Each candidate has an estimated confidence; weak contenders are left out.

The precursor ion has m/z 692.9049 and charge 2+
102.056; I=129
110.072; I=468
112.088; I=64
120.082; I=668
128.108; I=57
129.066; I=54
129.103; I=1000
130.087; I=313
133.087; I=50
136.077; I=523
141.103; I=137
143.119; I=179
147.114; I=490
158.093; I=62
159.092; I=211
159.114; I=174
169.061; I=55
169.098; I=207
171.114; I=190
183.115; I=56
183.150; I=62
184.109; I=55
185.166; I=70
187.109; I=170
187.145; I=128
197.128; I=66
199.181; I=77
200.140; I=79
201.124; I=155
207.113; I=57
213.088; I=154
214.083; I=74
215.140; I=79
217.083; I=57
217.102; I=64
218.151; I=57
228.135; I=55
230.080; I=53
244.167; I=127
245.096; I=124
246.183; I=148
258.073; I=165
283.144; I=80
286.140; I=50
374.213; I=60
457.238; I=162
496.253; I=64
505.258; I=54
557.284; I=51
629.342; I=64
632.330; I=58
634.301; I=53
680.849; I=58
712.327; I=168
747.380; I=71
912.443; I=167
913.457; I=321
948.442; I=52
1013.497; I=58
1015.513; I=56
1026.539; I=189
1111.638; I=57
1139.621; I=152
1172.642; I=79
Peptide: (+26)-AM(ox)VGRLNELLVK 90%
PTMs: an acetaldehyde adduct on the N-terminus and oxidation on M2
Calculated mass: 1383.7908 Da
Precursor error: +3.2 ppm
Matched intensity: 36%
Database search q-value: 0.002
Neutral mass: 1383.795 Da
Stretches of unproven order: A1-M2, V3-R5, L6-E8
Fragment assignments:
- 147.11: y1
- 246.18: y2
- 245.10: b2
- 557.28: b5
- 913.46: b8
- 457.24: b8 2+
- 1026.54: b9
- 1139.62: b10
- 129.10: y1-H2O
- 130.09: y1-NH3
- 505.26: b9-NH3 2+
- 217.10: a2
- 1111.64: a10
- 102.06: imm. E
- 112.09: imm. R-NH3

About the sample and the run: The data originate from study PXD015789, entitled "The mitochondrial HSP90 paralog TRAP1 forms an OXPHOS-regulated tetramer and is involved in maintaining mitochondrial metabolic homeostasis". The sample material stems from Homo sapiens. Experimental condition: strain: HEK293T; material: mitochondrial lysate pull-down; treatment: bait: TRAP1 wild type. Protease for the digest: trypsin. Fragmentation by HCD; spectra measured on Q Exactive.